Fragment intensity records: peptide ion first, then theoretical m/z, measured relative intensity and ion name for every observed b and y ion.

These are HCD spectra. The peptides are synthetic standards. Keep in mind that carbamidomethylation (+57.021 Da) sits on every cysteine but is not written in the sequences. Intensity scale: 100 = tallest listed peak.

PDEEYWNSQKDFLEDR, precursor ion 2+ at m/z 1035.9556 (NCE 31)
- [175.12, 63] "y1"
- [213.09, 45] "b2"
- [290.15, 51] "y2"
- [342.13, 63] "b3"
- [419.19, 27] "y3"
- [471.17, 98] "b4"
- [532.27, 27] "y4"
- [634.24, 62] "b5"
- [679.34, 92] "y5"
- [719.34, 9] "y11++"
- [794.37, 62] "y6"
- [800.87, 35] "y12++"
- [820.31, 24] "b6"
- [865.39, 18] "y13++"
- [922.46, 54] "y7"
- [929.92, 47] "y14++"
- [934.36, 18] "b7"
- [987.43, 24] "y15++"
- [1021.39, 6] "b8"
- [1050.52, 37] "y8"
- [1137.55, 71] "y9"
- [1251.60, 100] "y10"
- [1392.57, 8] "b11"
- [1437.68, 64] "y11"
- [1600.74, 9] "y12"

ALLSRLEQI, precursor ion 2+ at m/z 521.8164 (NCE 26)
- [132.10, 11] "y1"
- [185.13, 51] "b2"
- [260.16, 11] "y2"
- [298.21, 8] "b3"
- [385.24, 1] "b4"
- [389.20, 2] "y3"
- [392.24, 2] "b7++"
- [429.76, 10] "y7++"
- [456.27, 11] "b8++"
- [486.30, 2] "y8++"
- [502.29, 1] "y4"
- [541.35, 7] "b5"
- [654.43, 9] "b6"
- [658.39, 6] "y5"
- [745.42, 49] "y6"
- [783.47, 40] "b7"
- [858.50, 100] "y7"
- [911.53, 28] "b8"
- [971.59, 2] "y8"

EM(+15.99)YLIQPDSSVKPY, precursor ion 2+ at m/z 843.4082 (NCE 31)
- [182.08, 1] "y1"
- [277.09, 91] "b2"
- [279.13, 100] "y2"
- [407.23, 59] "y3"
- [440.15, 88] "b3"
- [446.72, 2] "y8++"
- [506.30, 5] "y4"
- [553.23, 50] "b4"
- [567.30, 1] "y10++"
- [593.33, 4] "y5"
- [666.32, 14] "b5"
- [680.36, 13] "y6"
- [705.37, 1] "y12++"
- [794.38, 7] "b6"
- [795.39, 5] "y7"
- [891.43, 1] "b7"
- [892.44, 75] "y8"
- [1020.50, 17] "y9"
- [1133.58, 27] "y10"
- [1246.67, 10] "y11"
- [1279.59, 1] "b11"
- [1409.73, 10] "y12"

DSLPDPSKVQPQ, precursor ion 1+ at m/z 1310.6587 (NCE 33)
- [147.08, 11] "y1"
- [203.07, 3] "b2"
- [244.13, 22] "y2"
- [316.15, 10] "b3"
- [372.19, 10] "y3"
- [413.20, 4] "b4"
- [471.26, 5] "y4"
- [528.23, 4] "b5"
- [599.35, 19] "y5"
- [625.28, 3] "b6"
- [686.38, 3] "y6"
- [712.31, 6] "b7"
- [783.44, 86] "y7"
- [840.41, 16] "b8"
- [939.48, 84] "b9"
- [995.52, 29] "y9"
- [1067.54, 100] "b10"
- [1108.60, 3] "y10"
- [1164.59, 3] "b11"
- [1195.63, 7] "y11"

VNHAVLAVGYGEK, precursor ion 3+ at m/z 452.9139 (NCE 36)
- [147.11, 25] "y1"
- [214.12, 1] "b2"
- [248.62, 1] "y4++"
- [261.15, 1] "b5++"
- [276.16, 10] "y2"
- [326.67, 1] "y6++"
- [333.18, 50] "y3"
- [351.18, 28] "b3"
- [422.21, 64] "b4"
- [496.24, 23] "y4"
- [521.28, 49] "b5"
- [553.26, 100] "y5"
- [634.37, 23] "b6"
- [652.33, 34] "y6"
- [705.40, 17] "b7"
- [723.37, 19] "y7"
- [836.45, 2] "y8"
- [935.52, 1] "y9"
- [1006.56, 1] "y10"

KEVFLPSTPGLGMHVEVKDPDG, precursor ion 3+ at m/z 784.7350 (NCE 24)
- [191.07, 3] "y2"
- [258.14, 10] "b2"
- [288.12, 48] "y3"
- [357.21, 20] "b3"
- [403.15, 14] "y4"
- [498.24, 10] "y9++"
- [500.28, 12] "b9++"
- [504.28, 15] "b4"
- [531.24, 5] "y5"
- [592.27, 4] "y11++"
- [617.37, 69] "b5"
- [630.31, 5] "y6"
- [725.85, 17] "y14++"
- [747.89, 21] "b14++"
- [759.35, 11] "y7"
- [776.38, 26] "y15++"
- [797.43, 6] "b15++"
- [858.42, 10] "y8"
- [868.42, 100] "y17++"
- [902.50, 7] "b8"
- [911.48, 5] "b17++"
- [924.96, 12] "y18++"
- [975.53, 4] "b18++"
- [995.48, 6] "y9"
- [998.50, 9] "y19++"
- [1033.04, 14] "b19++"
- [1048.03, 7] "y20++"
- [1112.55, 5] "y21++"

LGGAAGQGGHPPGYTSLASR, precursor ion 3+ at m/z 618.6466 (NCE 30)
- [171.11, 31] "b2"
- [175.12, 11] "y1"
- [228.13, 44] "b3"
- [299.17, 17] "b4"
- [370.21, 5] "b5"
- [524.77, 51] "y10++"
- [610.79, 8] "b14++"
- [621.81, 10] "y12++"
- [650.33, 31] "y13++"
- [714.35, 10] "y14++"
- [742.87, 100] "y15++"
- [778.38, 71] "y16++"
- [806.39, 16] "b10"
- [813.90, 15] "y17++"
- [842.41, 50] "y18++"
- [854.44, 9] "y8"
- [870.92, 94] "y19++"
- [951.49, 19] "y9"
- [1048.54, 74] "y10"

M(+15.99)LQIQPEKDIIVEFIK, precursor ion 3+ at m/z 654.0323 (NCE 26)
- [147.11, 27] "y1"
- [260.20, 7] "y2"
- [261.13, 26] "b2"
- [389.19, 25] "b3"
- [502.27, 17] "b4"
- [536.31, 7] "y4"
- [550.28, 20] "b9++"
- [552.84, 5] "y9++"
- [606.82, 8] "b10++"
- [630.33, 19] "b5"
- [635.38, 36] "y5"
- [665.88, 77] "y11++"
- [729.91, 9] "y12++"
- [748.46, 38] "y6"
- [786.46, 44] "y13++"
- [850.49, 100] "y14++"
- [907.03, 22] "y15++"
- [976.57, 8] "y8"

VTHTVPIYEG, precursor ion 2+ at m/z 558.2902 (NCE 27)
- [201.12, 1] "b2"
- [205.08, 40] "y2"
- [318.18, 16] "b6++"
- [338.18, 10] "b3"
- [368.15, 39] "y3"
- [374.72, 6] "b7++"
- [439.23, 26] "b4"
- [456.25, 27] "b8++"
- [458.23, 3] "y8++"
- [520.77, 11] "b9++"
- [538.30, 92] "b5"
- [578.28, 19] "y5"
- [635.35, 10] "b6"
- [748.44, 100] "b7"
- [911.50, 59] "b8"
- [915.46, 3] "y8"
- [1016.50, 1] "y9"

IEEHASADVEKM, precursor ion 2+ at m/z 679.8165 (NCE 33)
- [150.06, 7] "y1"
- [243.13, 32] "b2"
- [278.15, 100] "y2"
- [372.18, 6] "b3"
- [390.18, 2] "y7++"
- [407.20, 20] "y3"
- [427.19, 10] "b8++"
- [476.72, 1] "b9++"
- [494.23, 30] "y9++"
- [506.26, 15] "y4"
- [509.24, 36] "b4"
- [541.24, 4] "b10++"
- [558.75, 20] "y10++"
- [580.27, 49] "b5"
- [605.29, 6] "b11++"
- [621.29, 6] "y5"
- [623.27, 16] "y11++"
- [667.30, 20] "b6"
- [692.33, 11] "y6"
- [738.34, 17] "b7"
- [779.36, 23] "y7"
- [850.40, 32] "y8"
- [853.37, 88] "b8"
- [952.44, 50] "b9"
- [987.46, 16] "y9"
- [1081.48, 65] "b10"
- [1116.50, 12] "y10"
- [1209.57, 1] "b11"
- [1245.54, 3] "y11"

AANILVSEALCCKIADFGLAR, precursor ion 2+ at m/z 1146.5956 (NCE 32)
- [143.08, 9] "b2"
- [175.12, 20] "y1"
- [246.16, 6] "y2"
- [257.12, 96] "b3"
- [370.21, 94] "b4"
- [416.26, 12] "y4"
- [483.29, 63] "b5"
- [563.33, 100] "y5"
- [582.36, 24] "b6"
- [678.36, 22] "y6"
- [712.36, 7] "y12++"
- [747.88, 7] "y13++"
- [749.39, 45] "y7"
- [798.44, 8] "b8"
- [855.92, 28] "y15++"
- [862.48, 30] "y8"
- [869.47, 14] "b9"
- [905.45, 20] "y16++"
- [961.99, 21] "y17++"
- [982.56, 6] "b10"
- [990.57, 17] "y9"
- [1018.54, 9] "y18++"
- [1075.56, 8] "y19++"
- [1150.60, 33] "y10"
- [1310.63, 54] "y11"
- [1423.72, 42] "y12"
- [1494.76, 53] "y13"
- [1543.80, 9] "b14"
- [1623.80, 32] "y14"
- [1710.83, 99] "y15"
- [1729.86, 18] "b16"
- [1809.90, 48] "y16"
- [1922.98, 27] "y17"

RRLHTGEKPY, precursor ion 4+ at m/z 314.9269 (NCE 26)
- [182.08, 13] "y1"
- [188.46, 23] "b4+++"
- [241.15, 9] "b6+++"
- [279.13, 63] "y2"
- [282.18, 100] "b4++"
- [359.21, 23] "b9+++"
- [361.21, 24] "b6++"
- [407.23, 16] "y3"
- [425.74, 36] "b7++"
- [489.78, 41] "b8++"
- [593.29, 33] "y5"

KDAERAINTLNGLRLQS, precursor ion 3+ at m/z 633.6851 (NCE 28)
- [106.05, 10] "y1"
- [244.13, 4] "b2"
- [392.72, 12] "b7++"
- [449.74, 13] "b8++"
- [500.26, 40] "b9++"
- [503.29, 7] "y4"
- [556.81, 41] "b10++"
- [613.83, 21] "b11++"
- [642.34, 4] "b12++"
- [673.40, 39] "y6"
- [698.88, 5] "b13++"
- [728.42, 6] "y13++"
- [776.93, 6] "b14++"
- [784.43, 9] "b7"
- [787.44, 100] "y7"
- [828.46, 34] "y15++"
- [885.98, 78] "y16++"
- [898.47, 9] "b8"
- [900.53, 12] "y8"
- [999.52, 6] "b9"
- [1001.57, 5] "y9"